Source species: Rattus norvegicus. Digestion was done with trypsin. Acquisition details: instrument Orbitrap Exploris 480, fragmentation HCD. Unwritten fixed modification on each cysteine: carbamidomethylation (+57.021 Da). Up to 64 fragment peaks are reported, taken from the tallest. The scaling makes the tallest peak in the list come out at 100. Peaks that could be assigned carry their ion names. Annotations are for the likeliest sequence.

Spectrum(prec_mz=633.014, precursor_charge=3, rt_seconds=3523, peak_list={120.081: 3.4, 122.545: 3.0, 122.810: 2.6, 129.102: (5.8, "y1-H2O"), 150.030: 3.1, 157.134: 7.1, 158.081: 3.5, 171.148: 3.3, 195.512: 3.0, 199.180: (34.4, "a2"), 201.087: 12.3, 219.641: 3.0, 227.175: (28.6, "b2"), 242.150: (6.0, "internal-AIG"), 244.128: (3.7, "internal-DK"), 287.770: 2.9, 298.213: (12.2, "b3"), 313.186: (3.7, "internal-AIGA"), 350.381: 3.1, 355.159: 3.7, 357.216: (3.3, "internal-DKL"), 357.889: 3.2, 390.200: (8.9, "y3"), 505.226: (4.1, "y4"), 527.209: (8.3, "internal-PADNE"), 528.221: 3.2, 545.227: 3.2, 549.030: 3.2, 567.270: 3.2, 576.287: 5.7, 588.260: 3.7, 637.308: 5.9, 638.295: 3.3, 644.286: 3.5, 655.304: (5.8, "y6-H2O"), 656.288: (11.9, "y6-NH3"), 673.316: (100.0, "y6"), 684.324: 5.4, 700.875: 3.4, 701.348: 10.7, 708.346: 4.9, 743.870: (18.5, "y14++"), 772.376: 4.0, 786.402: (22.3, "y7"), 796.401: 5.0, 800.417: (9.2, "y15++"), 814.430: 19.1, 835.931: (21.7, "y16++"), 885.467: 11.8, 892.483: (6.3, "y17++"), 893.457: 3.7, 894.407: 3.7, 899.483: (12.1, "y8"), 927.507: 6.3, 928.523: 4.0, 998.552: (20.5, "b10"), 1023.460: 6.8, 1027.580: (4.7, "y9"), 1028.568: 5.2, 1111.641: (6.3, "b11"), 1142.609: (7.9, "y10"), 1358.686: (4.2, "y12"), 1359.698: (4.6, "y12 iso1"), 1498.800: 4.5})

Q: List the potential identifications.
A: ILAIGASEDKLIPADNEK (near certain)

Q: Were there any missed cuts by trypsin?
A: Count: 1. Location: after K10.